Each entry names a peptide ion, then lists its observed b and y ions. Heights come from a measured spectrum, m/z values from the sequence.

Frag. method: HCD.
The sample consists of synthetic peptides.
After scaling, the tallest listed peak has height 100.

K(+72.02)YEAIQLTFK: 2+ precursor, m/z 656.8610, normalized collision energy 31
<pre>
147.113 51 <y1>
294.181 29 <y2>
364.187 50 <b2>
395.229 26 <y3>
403.208 3 <b6++>
475.271 3 <y8++>
493.229 29 <b3>
508.313 19 <y4>
510.274 2 <b8++>
564.266 13 <b4>
636.372 15 <y5>
677.350 9 <b5>
749.456 27 <y6>
805.409 5 <b6>
820.493 33 <y7>
918.493 2 <b7>
949.535 100 <y8>
1019.541 3 <b8>
1112.599 26 <y9>
</pre>

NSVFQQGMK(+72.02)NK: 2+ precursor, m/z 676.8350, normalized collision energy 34
<pre>
147.113 21 <y1>
202.082 60 <b2>
261.156 28 <y2>
301.151 89 <b3>
461.272 45 <y3>
592.312 11 <y4>
649.334 65 <y5>
761.358 18 <b7>
777.392 42 <y6>
905.451 28 <y7>
1052.519 100 <y8>
1151.588 26 <y9>
</pre>

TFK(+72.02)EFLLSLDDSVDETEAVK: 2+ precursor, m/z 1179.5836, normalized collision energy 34
<pre>
147.113 13 <y1>
246.181 9 <y2>
249.123 10 <b2>
317.218 20 <y3>
446.261 18 <y4>
449.239 66 <b3>
547.309 31 <y5>
578.282 28 <b4>
676.351 31 <y6>
725.350 18 <b5>
791.378 30 <y7>
838.435 10 <b6>
890.447 9 <y8>
977.479 32 <y9>
1092.505 22 <y10>
1207.532 39 <y11>
1320.617 26 <y12>
1407.649 100 <y13>
1520.733 39 <y14>
1633.817 21 <y15>
1780.885 14 <y16>
</pre>

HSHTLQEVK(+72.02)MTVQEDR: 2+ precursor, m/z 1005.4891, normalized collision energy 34
<pre>
175.119 90 <y1>
225.098 100 <b2>
290.146 23 <y2>
362.157 23 <b3>
547.247 28 <y4>
576.289 21 <b5>
646.315 22 <y5>
878.404 33 <y7>
893.444 30 <y14++>
932.458 15 <b8>
1078.520 61 <y8>
1177.588 47 <y9>
1306.631 58 <y10>
1434.689 58 <y11>
1547.773 66 <y12>
1648.821 39 <y13>
</pre>

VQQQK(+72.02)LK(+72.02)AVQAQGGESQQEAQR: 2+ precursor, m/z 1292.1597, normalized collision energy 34
<pre>
175.119 53 <y1>
228.134 44 <b2>
356.193 37 <b3>
374.215 59 <y3>
484.251 32 <b4>
684.367 38 <b5>
846.406 52 <y7>
1068.605 32 <b8>
1089.492 63 <y10>
1288.588 55 <y12>
1416.646 100 <y13>
1515.715 59 <y14>
1586.752 72 <y15>
</pre>

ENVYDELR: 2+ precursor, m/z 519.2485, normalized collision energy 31
<pre>
175.119 17 <y1>
244.093 42 <b2>
266.640 1 <y4++>
288.203 30 <y2>
343.161 4 <b3>
348.172 6 <y5++>
397.706 2 <y6++>
417.246 29 <y3>
532.273 70 <y4>
695.336 100 <y5>
750.294 1 <b6>
794.404 36 <y6>
908.447 5 <y7>
</pre>

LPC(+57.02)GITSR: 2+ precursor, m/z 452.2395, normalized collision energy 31
<pre>
175.119 37 <y1>
211.144 8 <b2>
238.645 1 <y4++>
262.151 8 <y2>
347.171 6 <y6++>
363.199 9 <y3>
371.175 5 <b3>
395.697 100 <y7++>
428.196 3 <b4>
476.283 30 <y4>
533.304 26 <y5>
693.335 35 <y6>
729.360 1 <b7>
790.388 9 <y7>
</pre>

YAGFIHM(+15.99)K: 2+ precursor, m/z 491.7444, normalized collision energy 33
<pre>
147.113 39 <y1>
235.108 94 <b2>
292.129 22 <b3>
294.148 50 <y2>
374.694 25 <y6++>
410.213 28 <y7++>
431.207 84 <y3>
544.291 41 <y4>
748.381 100 <y6>
819.418 61 <y7>
</pre>